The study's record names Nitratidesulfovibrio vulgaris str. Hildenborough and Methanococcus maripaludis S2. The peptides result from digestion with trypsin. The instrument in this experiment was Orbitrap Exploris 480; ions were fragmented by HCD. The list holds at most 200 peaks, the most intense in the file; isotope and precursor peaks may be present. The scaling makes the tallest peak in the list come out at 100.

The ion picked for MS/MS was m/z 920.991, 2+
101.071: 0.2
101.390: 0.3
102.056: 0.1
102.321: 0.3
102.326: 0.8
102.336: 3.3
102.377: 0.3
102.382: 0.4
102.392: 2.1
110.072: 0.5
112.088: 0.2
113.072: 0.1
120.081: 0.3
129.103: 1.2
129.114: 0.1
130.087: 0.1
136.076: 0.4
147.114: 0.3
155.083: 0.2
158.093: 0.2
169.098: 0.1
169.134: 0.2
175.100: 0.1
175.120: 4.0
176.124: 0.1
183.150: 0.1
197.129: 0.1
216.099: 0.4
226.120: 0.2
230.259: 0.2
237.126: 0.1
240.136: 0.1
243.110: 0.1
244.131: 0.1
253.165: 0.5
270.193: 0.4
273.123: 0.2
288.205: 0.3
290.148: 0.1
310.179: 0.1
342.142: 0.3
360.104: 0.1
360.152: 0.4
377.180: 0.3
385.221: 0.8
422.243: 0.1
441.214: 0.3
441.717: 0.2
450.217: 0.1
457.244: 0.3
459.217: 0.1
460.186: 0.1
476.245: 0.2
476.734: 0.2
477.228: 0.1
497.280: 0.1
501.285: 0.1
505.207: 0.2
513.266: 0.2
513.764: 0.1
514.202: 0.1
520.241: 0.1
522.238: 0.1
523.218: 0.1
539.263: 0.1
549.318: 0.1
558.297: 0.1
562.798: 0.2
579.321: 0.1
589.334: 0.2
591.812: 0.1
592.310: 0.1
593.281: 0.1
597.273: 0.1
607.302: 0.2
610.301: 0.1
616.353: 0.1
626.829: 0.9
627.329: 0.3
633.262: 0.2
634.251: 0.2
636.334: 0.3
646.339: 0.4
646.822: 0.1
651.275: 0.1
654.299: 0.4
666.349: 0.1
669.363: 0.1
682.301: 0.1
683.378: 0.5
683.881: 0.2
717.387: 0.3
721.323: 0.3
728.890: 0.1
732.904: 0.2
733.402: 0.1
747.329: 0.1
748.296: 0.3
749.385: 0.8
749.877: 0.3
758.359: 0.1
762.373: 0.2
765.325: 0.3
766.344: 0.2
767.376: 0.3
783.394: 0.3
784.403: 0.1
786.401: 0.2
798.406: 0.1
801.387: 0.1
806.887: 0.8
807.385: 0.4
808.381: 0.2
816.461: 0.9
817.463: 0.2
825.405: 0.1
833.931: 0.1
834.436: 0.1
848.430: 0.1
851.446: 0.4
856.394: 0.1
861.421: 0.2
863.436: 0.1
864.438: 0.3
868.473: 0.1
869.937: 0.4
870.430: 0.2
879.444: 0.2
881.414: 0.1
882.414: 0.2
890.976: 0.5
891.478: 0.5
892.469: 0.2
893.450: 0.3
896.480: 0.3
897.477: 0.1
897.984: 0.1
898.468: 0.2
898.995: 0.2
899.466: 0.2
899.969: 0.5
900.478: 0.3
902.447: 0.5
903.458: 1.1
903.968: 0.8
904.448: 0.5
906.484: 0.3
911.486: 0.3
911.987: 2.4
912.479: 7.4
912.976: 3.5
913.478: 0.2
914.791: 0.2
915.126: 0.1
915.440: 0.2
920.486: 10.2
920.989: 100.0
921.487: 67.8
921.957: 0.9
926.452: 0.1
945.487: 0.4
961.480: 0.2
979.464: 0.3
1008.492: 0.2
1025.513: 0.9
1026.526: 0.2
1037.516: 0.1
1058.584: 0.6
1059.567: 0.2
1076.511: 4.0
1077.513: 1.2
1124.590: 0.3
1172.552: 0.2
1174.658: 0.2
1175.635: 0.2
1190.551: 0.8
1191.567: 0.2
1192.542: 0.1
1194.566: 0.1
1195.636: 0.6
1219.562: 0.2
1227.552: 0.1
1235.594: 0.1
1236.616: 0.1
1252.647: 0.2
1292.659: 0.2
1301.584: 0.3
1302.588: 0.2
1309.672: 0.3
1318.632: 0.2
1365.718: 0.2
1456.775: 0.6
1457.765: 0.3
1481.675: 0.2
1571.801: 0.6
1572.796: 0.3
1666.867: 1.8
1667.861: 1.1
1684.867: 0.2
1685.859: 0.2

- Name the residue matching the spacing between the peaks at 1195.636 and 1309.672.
  The spacing comes out at 114.036. That corresponds to asparagine (N), residue mass 114.043.

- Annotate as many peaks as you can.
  [(175.12, "y1 +R"), (290.15, "y2 +D"), (377.18, "y3 +S"), (476.25, "y4 +V"), (589.33, "y5 +I"), (717.39, "y6 +Q"), (816.46, "y7 +V"), (945.49, "y8 +E"), (1058.58, "y9 +L"), (1195.64, "y10 +H"), (1309.67, "y11 +N"), (1456.78, "y12 +F"), (728.89, "y12++"), (1571.80, "y13 +D"), (786.40, "y13++"), (864.44, "y14++ +R"), (270.19, "b2 +IR"), (385.22, "b3 +D"), (646.34, "b5 +FN"), (783.39, "b6 +H"), (896.48, "b7 +L"), (1025.51, "b8 +E"), (513.27, "b8++"), (1124.59, "b9 +V"), (562.80, "b9++"), (1252.65, "b10 +Q"), (626.83, "b10++"), (1365.72, "b11 +I"), (683.38, "b11++"), (732.90, "b12++ +V"), (1666.87, "b14 +SD"), (833.93, "b14++"), (158.09, "y1-NH3"), (273.12, "y2-NH3"), (360.15, "y3-NH3"), (459.22, "y4-NH3"), (1292.66, "y11-NH3"), (253.17, "b2-NH3"), (879.44, "b7-NH3"), (1008.49, "b8-NH3"), (825.41, "b14-NH3++"), (911.99, "p-H2O++"), (912.48, "p-NH3++"), (920.99, "p++"), (101.07, "immonium Q"), (102.06, "immonium E"), (110.07, "immonium H"), (112.09, "immonium R-NH3"), (120.08, "immonium F"), (129.11, "immonium R"), (176.12, "y1 isotope"), (513.76, "b8++ isotope"), (627.33, "b10++ isotope"), (683.88, "b11++ isotope"), (733.40, "b12++ isotope"), (784.40, "b6 isotope"), (817.46, "y7 isotope"), (834.44, "b14++ isotope"), (897.48, "b7 isotope"), (912.98, "p-NH3++ isotope"), (913.48, "p-NH3++ 2nd isotope"), (921.49, "p++ isotope"), (1572.80, "y13 isotope"), (1667.86, "b14 isotope")]

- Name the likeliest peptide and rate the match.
  IRDFNHLEVQIVSDR [99%]